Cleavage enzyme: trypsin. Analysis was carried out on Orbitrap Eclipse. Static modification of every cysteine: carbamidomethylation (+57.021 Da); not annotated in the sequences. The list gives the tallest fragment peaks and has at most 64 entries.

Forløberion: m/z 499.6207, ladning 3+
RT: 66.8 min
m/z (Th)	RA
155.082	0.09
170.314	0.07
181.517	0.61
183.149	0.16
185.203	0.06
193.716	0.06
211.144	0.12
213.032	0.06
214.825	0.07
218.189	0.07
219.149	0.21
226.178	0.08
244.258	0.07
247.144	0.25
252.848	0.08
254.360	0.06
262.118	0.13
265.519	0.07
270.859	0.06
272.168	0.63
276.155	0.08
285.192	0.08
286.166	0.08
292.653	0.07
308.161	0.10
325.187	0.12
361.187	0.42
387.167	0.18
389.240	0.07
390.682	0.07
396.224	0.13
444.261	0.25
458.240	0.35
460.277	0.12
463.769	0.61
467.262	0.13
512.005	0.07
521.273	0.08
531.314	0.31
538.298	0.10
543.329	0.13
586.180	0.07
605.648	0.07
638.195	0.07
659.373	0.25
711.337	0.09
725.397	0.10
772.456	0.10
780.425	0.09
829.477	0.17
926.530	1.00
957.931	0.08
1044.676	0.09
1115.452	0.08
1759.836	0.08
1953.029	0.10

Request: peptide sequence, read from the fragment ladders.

For precursor m/z 499.6207 and charge 3+: neutral mass 1495.840 Da.

Here is the y series, read from the C-terminus and starting from water plus a proton (19.018):
y2 276.155: +257.137 = possibly E + K, or R + T
y3 389.240: +113.085 = L/I
y4 460.277: +71.037 = A
y5 531.314: +71.037 = A
y6 659.373: +128.059 = Q
y7 772.456: +113.083 = L/I
y8 829.477: +57.021 = G
y9 926.530: +97.053 = P
Spacing between the final y ion and MH+: 570.32 = an open gap

b ladder, read from the N-terminal end, beginning with a proton (1.007):
b2 247.144: +246.137 = possibly F + V
b3 361.187: +114.043 = N
b4 458.240: +97.053 = P
b? 725.397: +267.157 = an open gap

b 458.240 plus y 926.530 differs from the neutral mass plus two protons by 113.08 = L/I

The steps fix (246.137 Da)NPLPGLQAAL(257.137 Da), where a mass stands for residues that they leave open. Mass does not tell L from I, so L stands for either.

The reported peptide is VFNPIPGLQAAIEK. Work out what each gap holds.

The gap of 246.137 is VF, calculated 246.137.
The gap of 257.137 is EK, calculated 257.138.
Peptide mass: 1495.840 Da (calculated).

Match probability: 99%
Interpreted peaks: internal PG 155.082 | internal PI-CO 183.149 | internal PI 211.144 | a_2 219.149 | b_2 247.144 | internal FN 262.118 | y_2 276.155 | internal NPI 325.187 | b_3 361.187 | y_3 389.240 | internal PGLQ 396.224 | b_4 458.240 | y_4 460.277 | y_9^2 463.769 | internal PGLQA 467.262 | y_5 531.314 | internal PGLQAA 538.298 | y_6 659.373 | b_7 725.397 | y_7 772.456 | y_8 829.477 | y_9 926.530